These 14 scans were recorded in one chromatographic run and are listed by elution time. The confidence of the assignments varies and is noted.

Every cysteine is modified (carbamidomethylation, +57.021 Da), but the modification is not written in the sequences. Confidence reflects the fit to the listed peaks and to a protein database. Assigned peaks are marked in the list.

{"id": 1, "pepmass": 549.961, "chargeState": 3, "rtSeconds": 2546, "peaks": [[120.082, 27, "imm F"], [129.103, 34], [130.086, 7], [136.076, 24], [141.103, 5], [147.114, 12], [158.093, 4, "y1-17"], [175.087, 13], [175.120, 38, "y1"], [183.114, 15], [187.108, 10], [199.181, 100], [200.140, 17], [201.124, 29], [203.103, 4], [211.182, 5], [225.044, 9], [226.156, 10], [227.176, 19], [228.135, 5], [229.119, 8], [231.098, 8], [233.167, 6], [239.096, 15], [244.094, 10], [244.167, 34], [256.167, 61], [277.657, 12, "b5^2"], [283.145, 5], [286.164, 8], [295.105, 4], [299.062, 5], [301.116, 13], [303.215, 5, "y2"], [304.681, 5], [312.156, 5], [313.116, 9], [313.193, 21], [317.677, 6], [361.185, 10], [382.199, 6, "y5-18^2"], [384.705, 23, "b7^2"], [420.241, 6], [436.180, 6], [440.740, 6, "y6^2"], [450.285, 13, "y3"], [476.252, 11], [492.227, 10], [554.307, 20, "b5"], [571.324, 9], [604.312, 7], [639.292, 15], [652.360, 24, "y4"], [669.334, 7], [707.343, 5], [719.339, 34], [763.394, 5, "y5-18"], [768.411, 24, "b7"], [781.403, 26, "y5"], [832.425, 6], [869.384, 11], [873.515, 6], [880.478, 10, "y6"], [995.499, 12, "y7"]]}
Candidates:
#1 RKPGDVDVEW[Oxidation]FKR [0.90]

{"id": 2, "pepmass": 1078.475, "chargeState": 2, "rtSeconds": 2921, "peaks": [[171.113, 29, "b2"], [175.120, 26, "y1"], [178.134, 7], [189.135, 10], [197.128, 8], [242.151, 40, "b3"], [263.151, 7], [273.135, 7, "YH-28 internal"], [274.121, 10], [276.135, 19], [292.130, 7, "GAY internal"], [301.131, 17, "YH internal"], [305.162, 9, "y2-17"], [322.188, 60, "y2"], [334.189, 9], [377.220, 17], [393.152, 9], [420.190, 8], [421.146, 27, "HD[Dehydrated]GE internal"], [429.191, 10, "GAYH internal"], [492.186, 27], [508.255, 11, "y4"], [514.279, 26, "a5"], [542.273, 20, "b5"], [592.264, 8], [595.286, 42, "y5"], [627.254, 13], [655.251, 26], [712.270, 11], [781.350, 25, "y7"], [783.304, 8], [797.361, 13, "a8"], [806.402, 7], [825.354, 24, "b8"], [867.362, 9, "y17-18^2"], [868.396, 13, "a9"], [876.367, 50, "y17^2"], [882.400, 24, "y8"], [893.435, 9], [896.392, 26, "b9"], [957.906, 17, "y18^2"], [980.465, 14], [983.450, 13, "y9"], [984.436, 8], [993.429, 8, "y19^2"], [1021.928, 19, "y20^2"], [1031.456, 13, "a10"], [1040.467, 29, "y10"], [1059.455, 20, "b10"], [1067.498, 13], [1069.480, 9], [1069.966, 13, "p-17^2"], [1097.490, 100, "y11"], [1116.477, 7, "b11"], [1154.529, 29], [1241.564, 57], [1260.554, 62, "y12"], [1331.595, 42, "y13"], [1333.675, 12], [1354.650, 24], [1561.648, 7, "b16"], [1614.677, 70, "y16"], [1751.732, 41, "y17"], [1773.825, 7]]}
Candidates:
#1 IGAYHD[Dehydrated]GEAYGGTTGESGEFR [0.70]
#2 IGAYHDGE[Dehydrated]AYGGTTGESGEFR [0.15]
Localization is not certain.

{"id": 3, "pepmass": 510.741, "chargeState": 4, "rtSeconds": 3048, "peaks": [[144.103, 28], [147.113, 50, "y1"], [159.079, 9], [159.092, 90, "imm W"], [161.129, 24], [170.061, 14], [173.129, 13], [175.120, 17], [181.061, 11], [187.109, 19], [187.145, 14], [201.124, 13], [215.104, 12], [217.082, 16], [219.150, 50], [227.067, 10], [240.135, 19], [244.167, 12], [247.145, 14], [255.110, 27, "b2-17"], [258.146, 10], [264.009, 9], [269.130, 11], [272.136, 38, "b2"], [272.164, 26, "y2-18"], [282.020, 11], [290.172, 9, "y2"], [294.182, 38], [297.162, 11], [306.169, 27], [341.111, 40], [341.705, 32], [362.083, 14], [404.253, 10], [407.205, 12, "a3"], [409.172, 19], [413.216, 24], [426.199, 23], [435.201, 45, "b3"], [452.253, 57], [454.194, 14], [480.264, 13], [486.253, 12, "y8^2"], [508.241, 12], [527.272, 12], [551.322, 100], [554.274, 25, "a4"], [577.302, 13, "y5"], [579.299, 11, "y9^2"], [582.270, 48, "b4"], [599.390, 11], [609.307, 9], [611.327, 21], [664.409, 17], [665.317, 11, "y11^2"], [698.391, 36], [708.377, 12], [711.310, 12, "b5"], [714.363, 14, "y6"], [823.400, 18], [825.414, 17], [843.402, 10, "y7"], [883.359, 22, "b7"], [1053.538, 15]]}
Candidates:
#1 DRYFEGDWKEHGMVE[Methyl]K [0.80]
#2 DRYFEGDWKEHGMVEK[Methyl] [0.10]
Localization is not certain.

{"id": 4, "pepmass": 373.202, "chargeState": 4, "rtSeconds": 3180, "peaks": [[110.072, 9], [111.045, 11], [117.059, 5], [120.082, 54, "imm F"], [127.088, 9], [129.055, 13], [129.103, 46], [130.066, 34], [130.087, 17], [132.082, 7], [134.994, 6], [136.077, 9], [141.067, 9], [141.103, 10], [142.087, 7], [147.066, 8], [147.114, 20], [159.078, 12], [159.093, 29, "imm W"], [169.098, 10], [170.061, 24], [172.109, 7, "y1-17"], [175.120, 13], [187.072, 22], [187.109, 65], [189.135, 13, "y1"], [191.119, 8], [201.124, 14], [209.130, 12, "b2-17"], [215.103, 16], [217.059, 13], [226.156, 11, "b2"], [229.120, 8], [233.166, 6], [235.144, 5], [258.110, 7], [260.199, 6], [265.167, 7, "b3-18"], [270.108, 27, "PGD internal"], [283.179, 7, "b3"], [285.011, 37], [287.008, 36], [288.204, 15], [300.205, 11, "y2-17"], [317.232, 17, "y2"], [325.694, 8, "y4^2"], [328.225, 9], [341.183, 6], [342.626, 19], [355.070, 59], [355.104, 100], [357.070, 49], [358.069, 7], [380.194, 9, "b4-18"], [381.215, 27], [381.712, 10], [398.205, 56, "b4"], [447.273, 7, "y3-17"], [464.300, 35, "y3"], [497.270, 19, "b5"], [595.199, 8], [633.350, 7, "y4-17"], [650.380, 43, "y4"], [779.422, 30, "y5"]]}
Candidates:
#1 KPGDVDVEWFKR[Methyl] [0.75]
#2 KPGDVDVEWFK[Methyl]R [0.15]
Localization is not certain.

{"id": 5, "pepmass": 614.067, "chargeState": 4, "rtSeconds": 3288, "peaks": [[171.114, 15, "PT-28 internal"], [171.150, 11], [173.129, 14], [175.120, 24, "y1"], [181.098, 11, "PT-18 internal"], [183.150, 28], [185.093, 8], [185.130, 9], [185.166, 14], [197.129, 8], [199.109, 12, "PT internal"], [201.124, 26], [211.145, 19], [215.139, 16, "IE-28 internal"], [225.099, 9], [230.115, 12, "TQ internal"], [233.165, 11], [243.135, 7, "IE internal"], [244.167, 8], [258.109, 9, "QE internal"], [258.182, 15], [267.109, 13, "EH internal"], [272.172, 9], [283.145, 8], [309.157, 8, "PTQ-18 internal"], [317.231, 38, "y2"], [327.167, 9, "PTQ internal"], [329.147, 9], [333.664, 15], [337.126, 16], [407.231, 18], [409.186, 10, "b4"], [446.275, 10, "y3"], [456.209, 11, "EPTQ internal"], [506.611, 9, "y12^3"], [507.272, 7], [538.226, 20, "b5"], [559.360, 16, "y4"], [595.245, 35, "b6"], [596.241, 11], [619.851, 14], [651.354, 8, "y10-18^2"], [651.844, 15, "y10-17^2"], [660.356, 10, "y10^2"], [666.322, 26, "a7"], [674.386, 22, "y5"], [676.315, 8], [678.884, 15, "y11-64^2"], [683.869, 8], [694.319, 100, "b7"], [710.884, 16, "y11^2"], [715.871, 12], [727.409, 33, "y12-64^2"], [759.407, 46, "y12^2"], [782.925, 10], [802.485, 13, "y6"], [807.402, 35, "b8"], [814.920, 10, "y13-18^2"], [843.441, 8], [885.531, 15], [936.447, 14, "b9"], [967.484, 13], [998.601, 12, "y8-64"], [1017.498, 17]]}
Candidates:
#1 AAEHEGVIEPTQELM[Oxidation]KDIEK[Methyl]R [0.70]
#2 AAEHEGVIEPTQELM[Oxidation]KDIE[Methyl]KR [0.15]
#3 something unlisted [0.15]
Localization is not certain.

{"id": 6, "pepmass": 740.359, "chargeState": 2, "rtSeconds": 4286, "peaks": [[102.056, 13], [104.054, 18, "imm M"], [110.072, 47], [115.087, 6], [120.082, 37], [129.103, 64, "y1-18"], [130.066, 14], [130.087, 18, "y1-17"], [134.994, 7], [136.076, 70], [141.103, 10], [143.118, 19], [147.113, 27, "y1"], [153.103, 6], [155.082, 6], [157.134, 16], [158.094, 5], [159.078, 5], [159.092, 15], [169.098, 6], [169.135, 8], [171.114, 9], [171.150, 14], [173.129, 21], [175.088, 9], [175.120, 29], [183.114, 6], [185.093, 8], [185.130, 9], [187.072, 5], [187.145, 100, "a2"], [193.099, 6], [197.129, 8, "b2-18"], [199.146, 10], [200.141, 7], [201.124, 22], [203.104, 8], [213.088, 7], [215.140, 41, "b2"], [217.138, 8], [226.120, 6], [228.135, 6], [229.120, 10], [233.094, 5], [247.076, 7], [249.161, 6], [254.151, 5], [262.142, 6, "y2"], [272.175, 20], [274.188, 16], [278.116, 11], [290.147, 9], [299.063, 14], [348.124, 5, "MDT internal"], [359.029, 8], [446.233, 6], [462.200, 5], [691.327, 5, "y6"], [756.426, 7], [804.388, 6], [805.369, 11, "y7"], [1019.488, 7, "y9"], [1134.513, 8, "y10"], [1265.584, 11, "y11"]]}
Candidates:
#1 TLMDTINN[Deamidated]TVNDK [0.60]
#2 TLMDTINNTVN[Deamidated]DK [0.35]
Localization is not certain.

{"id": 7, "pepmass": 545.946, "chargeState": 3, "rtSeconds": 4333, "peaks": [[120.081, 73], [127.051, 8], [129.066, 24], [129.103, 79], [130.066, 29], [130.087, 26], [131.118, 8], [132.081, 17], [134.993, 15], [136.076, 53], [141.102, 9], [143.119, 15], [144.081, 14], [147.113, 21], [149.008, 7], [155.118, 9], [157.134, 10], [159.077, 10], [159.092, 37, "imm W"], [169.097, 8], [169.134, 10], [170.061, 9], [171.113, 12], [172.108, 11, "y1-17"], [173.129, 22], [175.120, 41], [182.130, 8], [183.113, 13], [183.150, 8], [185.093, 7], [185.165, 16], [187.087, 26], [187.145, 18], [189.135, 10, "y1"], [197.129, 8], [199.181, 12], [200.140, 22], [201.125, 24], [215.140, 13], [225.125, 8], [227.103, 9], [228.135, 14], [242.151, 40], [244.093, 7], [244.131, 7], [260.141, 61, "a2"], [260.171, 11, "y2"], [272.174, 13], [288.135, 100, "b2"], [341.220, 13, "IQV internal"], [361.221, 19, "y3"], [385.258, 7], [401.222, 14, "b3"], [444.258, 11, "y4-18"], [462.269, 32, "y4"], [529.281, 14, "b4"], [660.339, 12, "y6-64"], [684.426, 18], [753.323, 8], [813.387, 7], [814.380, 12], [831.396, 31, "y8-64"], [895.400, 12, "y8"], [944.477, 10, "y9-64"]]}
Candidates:
#1 TWIQVIGNDM[Oxidation]TTAR[Methyl] [0.90]

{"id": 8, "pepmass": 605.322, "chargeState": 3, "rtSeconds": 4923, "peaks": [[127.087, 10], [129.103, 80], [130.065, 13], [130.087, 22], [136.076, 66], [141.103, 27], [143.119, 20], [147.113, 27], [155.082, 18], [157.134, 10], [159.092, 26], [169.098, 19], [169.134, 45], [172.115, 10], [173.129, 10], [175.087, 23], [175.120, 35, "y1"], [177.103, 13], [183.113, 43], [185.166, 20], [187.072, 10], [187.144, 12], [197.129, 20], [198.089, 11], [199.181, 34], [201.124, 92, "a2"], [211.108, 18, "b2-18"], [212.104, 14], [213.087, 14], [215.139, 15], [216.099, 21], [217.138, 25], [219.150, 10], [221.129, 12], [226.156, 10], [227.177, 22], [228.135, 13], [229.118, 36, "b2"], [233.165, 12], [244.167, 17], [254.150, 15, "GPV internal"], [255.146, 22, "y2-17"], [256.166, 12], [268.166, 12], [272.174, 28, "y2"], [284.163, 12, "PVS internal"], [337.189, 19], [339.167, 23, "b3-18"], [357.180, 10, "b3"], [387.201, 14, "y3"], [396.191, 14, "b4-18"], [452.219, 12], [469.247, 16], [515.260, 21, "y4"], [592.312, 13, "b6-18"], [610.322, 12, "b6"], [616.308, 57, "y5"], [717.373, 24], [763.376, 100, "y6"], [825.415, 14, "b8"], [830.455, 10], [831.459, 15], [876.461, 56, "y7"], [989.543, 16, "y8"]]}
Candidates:
#1 EVQGPVSQILFTQS[Formyl]PR [0.90]

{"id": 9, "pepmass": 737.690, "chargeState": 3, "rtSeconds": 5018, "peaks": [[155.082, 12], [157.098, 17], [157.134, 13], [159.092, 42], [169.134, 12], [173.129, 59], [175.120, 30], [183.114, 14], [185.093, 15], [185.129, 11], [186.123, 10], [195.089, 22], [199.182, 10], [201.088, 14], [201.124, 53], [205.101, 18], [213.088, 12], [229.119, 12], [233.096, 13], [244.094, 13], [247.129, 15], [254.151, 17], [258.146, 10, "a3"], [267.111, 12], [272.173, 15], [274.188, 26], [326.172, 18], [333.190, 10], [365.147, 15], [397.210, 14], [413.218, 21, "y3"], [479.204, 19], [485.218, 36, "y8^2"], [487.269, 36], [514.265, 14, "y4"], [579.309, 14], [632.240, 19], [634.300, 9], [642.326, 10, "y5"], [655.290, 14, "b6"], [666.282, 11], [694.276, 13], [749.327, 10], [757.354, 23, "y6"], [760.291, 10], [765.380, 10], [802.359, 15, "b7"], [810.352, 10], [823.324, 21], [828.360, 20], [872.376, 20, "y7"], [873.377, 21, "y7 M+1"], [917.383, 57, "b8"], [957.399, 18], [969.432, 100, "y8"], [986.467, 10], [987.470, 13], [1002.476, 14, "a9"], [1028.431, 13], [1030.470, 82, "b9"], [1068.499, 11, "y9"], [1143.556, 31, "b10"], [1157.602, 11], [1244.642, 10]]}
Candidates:
#1 N[Deamidated]GLTMHFDIIVPDDQTHEK [0.95]

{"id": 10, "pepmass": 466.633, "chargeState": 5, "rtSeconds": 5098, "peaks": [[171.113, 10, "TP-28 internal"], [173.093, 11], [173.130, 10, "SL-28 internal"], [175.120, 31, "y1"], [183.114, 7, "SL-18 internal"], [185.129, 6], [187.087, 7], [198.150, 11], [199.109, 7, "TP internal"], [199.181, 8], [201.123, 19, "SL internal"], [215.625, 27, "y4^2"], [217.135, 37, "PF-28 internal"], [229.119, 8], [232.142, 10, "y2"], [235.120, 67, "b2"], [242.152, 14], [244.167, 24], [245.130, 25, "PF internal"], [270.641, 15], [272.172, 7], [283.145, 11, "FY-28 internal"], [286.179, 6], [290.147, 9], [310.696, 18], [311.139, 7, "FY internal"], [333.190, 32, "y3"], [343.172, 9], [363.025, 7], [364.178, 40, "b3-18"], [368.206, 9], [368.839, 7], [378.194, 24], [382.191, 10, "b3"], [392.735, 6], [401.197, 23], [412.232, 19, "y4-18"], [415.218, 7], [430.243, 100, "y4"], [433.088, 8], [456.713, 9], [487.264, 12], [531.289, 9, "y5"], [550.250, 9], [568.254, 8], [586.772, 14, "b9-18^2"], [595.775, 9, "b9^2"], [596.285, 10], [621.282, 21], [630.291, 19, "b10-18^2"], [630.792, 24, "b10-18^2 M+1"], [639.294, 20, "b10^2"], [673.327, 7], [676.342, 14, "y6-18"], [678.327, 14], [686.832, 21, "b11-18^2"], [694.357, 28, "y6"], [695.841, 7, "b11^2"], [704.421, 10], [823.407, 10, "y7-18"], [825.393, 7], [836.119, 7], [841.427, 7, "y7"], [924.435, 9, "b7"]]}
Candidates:
#1 HPFWEQVHESLPFYTPTGR isolated at M+1 [0.50]
#2 HPFWEQVHESIPFYTPTGR isolated at M+1 [0.50]
I/L variants: identical fragment masses.

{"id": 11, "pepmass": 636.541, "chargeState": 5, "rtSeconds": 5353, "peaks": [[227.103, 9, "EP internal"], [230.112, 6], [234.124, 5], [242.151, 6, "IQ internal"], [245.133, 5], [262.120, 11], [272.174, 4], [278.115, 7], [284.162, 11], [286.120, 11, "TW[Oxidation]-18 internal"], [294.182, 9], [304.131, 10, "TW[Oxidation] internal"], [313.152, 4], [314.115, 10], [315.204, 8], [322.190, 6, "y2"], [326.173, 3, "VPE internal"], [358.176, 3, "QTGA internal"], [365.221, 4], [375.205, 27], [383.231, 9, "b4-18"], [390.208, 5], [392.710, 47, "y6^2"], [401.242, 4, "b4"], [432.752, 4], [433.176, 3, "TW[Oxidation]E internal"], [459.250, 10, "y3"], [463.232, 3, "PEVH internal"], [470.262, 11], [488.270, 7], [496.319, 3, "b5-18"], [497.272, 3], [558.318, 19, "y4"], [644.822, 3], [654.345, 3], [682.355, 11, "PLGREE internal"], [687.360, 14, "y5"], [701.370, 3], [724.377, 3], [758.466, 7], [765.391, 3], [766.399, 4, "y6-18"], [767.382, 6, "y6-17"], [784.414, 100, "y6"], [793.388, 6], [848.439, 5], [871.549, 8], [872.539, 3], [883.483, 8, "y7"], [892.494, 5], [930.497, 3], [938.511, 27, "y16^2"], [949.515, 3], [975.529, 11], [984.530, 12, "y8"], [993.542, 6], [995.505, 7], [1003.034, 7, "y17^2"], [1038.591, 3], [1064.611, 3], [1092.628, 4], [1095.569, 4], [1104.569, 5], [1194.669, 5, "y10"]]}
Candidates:
#1 VISTIQTGATW[Oxidation]EPLGREEPLTVPEVHFR [0.35]
#2 something unlisted [0.65]

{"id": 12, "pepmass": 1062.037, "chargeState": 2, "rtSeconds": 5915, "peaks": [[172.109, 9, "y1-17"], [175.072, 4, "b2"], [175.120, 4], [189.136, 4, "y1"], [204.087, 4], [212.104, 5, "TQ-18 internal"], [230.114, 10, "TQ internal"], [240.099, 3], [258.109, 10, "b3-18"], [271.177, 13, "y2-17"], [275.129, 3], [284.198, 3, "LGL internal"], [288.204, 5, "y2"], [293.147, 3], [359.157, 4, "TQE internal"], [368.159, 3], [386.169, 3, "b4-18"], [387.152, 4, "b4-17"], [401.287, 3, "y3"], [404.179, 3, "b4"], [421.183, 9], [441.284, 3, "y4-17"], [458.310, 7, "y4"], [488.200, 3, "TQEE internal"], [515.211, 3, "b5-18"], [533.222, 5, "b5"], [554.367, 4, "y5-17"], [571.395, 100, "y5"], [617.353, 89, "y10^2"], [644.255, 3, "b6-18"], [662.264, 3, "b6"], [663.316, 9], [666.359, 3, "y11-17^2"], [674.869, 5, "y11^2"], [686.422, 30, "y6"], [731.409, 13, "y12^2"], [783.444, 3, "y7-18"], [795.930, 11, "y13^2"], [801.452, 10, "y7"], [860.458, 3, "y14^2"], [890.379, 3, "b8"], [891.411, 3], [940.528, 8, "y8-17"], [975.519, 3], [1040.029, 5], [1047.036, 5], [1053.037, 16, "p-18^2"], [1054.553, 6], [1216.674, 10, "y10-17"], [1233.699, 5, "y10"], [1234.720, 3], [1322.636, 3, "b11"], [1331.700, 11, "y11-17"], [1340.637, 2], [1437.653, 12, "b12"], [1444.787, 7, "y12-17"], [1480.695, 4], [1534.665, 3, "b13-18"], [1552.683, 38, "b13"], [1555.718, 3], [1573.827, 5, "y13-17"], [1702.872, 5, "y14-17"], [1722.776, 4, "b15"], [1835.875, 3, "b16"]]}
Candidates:
#1 SSTQEELDYLRDDLGLVR[Methyl] [0.90]

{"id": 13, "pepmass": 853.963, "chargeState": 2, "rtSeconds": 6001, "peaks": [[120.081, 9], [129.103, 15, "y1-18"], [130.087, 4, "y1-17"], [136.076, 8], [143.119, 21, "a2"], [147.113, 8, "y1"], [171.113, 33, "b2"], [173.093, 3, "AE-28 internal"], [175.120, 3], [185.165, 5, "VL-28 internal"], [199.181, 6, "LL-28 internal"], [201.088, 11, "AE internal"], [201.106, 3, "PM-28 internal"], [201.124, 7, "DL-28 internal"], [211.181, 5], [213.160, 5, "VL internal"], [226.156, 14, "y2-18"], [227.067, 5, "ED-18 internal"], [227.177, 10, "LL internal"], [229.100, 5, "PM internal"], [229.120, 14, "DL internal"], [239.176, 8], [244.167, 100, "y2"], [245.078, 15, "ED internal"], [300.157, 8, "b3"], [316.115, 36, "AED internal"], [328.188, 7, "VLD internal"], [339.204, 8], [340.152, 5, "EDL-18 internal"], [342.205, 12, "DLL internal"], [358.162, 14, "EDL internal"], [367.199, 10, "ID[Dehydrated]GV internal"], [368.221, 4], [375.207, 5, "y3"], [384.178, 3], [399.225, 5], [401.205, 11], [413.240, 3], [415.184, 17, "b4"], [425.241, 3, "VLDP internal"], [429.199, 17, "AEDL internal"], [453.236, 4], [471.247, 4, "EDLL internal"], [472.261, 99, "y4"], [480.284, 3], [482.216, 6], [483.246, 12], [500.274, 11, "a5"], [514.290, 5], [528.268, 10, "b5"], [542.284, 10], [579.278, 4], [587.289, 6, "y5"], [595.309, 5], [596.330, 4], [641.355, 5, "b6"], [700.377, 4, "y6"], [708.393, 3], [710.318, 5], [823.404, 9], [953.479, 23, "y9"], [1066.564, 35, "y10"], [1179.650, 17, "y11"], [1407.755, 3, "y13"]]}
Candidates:
#1 VAEDLLID[Dehydrated]GVLDPMPK [0.85]
#2 something unlisted [0.15]

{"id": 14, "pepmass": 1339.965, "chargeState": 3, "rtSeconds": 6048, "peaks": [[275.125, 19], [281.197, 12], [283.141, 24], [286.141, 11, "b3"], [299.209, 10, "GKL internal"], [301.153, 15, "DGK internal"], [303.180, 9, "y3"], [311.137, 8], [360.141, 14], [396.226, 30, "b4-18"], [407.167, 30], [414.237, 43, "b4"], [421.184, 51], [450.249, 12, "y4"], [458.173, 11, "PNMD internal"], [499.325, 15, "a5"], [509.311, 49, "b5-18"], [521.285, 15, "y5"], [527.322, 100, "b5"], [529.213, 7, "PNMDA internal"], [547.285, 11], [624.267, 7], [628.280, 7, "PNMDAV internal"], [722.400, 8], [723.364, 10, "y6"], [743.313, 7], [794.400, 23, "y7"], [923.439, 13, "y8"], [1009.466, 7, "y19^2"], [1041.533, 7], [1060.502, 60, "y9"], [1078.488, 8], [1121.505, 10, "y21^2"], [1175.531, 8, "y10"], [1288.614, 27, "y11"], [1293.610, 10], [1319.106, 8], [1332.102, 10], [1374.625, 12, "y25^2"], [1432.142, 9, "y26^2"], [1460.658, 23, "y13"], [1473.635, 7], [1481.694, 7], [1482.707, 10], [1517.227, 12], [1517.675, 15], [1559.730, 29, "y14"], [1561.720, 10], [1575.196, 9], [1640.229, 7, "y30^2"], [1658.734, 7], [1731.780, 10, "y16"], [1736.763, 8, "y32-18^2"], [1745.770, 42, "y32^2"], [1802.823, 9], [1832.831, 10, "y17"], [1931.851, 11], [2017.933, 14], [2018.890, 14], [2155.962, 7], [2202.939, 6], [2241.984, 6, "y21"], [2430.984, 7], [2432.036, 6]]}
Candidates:
#1 IDGKLPNMDAVDYTLESHGQTGDVGDLDHEAW[Oxidation]AFAGR isolated at M+1 [0.99]

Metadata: The study's record names Candidatus Kuenenia stuttgartensis and Candidatus Brocadia sapporoensis. The study characterises the surface-layer protein glycosylation of anammox bacteria, mainly Ca. Kuenenia stuttgartiensis, using a new untargeted glycoproteomics approach that bins glycan masses from high-resolution shotgun proteomics data. Enrichment culture biomass and a gel-isolated putative surface-layer protein of Ca. Brocadia sapporoensis were analysed. Bead-beating lysis, TCA precipitation, reduction/alkylation, trypsin digestion, HLB desalting, optional ZIC glycopeptide enrichment or in-gel digestion; nanoLC C18 on Q Exactive Plus, DDA top10 (MS2 17K or 140K resolution). The sample: material: enrichment culture biomass. Digestion was done with trypsin. Fragmentation type: HCD.